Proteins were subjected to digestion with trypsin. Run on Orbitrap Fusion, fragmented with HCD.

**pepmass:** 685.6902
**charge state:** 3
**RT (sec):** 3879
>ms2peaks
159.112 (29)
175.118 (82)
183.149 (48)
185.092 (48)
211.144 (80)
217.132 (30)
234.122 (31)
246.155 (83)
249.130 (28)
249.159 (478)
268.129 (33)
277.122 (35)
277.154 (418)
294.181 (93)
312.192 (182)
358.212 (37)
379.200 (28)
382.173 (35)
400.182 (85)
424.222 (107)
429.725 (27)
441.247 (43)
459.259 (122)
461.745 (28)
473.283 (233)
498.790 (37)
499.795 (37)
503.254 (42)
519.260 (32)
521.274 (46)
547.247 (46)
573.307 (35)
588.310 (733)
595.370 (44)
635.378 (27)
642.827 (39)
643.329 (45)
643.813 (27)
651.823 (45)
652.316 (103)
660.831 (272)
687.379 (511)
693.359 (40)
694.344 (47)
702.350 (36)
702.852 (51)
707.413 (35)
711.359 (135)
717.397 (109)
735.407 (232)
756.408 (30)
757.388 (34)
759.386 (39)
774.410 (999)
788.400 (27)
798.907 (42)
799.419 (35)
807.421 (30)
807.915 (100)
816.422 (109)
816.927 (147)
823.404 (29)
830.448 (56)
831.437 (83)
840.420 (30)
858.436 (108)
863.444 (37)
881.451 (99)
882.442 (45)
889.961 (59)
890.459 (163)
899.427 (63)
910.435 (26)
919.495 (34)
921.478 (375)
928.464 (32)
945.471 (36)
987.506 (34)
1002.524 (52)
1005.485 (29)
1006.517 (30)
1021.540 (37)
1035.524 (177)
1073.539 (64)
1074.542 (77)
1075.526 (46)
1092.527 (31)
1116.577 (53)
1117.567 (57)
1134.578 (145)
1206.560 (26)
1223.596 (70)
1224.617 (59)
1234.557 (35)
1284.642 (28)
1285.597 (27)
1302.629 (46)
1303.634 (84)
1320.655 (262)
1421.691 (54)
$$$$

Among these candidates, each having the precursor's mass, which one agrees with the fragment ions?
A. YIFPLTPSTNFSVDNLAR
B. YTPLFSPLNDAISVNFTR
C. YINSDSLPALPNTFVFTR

A
b and y ions matched: 21 for A, 2 for B and 4 for C.

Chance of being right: 0.99
Labelled peaks: 175.12 (y1), 183.15 (int(PL-CO)), 185.09 (int(PS)), 211.14 (int(PL)), 246.16 (y2), 249.16 (a2), 277.15 (b2), 294.18 (int(PLT-H2O)), 312.19 (int(PLT)), 358.21 (int(IFP)), 379.20 (y7-NH3++), 400.18 (int(PSTN)), 424.22 (b3), 459.26 (int(FPLT)), 473.28 (y4), 521.27 (b4), 547.25 (int(PSTNF)), 588.31 (y5), 651.82 (y12-H2O++), 652.32 (y12-NH3++), 660.83 (y12++), 687.38 (y6), 702.35 (y13-H2O++), 702.85 (y13-H2O++ isotope), 707.41 (a6), 711.36 (y13++), 717.40 (b6-H2O), 735.41 (b6), 756.41 (y7-H2O), 757.39 (y7-NH3), 759.39 (y14-NH3++), 774.41 (y7), 807.42 (y15-H2O++), 807.92 (y15-NH3++), 816.42 (y15++), 816.93 (y15++ isotope), 881.45 (y16-NH3++), 889.96 (y16++), 919.50 (b8), 921.48 (y8), 1002.52 (b9-H2O), 1035.52 (y9), 1116.58 (b10-H2O), 1117.57 (b10-NH3), 1134.58 (b10), 1206.56 (y11-NH3), 1223.60 (y11), 1302.63 (y12-H2O), 1303.63 (y12-NH3), 1320.66 (y12), 1421.69 (y13)